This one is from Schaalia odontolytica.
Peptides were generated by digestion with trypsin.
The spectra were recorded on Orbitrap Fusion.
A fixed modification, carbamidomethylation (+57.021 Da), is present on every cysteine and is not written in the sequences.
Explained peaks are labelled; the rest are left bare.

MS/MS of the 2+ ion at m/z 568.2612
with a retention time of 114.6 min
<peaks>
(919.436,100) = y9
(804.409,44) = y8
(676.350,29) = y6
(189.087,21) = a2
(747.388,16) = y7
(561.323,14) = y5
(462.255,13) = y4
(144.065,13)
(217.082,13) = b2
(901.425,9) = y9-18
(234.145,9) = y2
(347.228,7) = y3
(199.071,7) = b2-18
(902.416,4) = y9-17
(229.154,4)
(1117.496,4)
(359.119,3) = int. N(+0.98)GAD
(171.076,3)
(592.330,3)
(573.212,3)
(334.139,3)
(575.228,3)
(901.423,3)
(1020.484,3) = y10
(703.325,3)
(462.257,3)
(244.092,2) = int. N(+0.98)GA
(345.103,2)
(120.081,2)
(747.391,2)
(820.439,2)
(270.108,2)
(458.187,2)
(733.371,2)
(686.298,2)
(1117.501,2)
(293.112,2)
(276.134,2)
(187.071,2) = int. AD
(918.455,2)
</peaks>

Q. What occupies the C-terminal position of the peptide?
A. Lysine [K].

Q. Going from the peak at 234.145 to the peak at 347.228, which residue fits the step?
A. Subtraction gives 113.083, which matches the residue mass of leucine or isoleucine (L/I) (113.084).

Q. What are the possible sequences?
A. DTN(+0.98)GADVDLSK (99%)

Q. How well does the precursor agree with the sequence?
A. The calculated m/z comes out at 568.2593, for an error of +3.3 ppm.

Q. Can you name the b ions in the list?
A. b2.